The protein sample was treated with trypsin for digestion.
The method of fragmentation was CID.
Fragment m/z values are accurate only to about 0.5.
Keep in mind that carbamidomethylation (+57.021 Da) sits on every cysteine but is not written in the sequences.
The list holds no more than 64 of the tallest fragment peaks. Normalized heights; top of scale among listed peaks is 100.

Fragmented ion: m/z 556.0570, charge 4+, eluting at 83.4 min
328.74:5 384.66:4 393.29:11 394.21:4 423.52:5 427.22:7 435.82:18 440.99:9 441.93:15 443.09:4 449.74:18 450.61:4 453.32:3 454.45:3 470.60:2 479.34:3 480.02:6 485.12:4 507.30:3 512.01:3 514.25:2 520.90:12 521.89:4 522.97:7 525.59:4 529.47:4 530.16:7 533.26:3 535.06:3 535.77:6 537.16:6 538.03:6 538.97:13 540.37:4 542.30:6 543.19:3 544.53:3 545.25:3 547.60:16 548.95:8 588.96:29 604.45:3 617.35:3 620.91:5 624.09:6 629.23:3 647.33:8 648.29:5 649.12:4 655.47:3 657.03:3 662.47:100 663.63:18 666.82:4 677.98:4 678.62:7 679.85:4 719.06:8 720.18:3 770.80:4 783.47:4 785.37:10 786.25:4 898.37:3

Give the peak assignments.
530.16 -> y4, 588.96 -> y9++, 441.93 -> y10+++, 542.30 -> b5, 393.29 -> b7++ or y6++, 449.74 -> b8++ or y7++, 662.47 -> y10++ or b11++, 785.37 -> y6 or b7

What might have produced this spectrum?
SKINVNEIFYDLVRQINR
Probability correct: 99%

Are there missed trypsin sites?
2, on the C-terminal side of K2 and R14.

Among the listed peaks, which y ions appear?
y4, y9 and y10.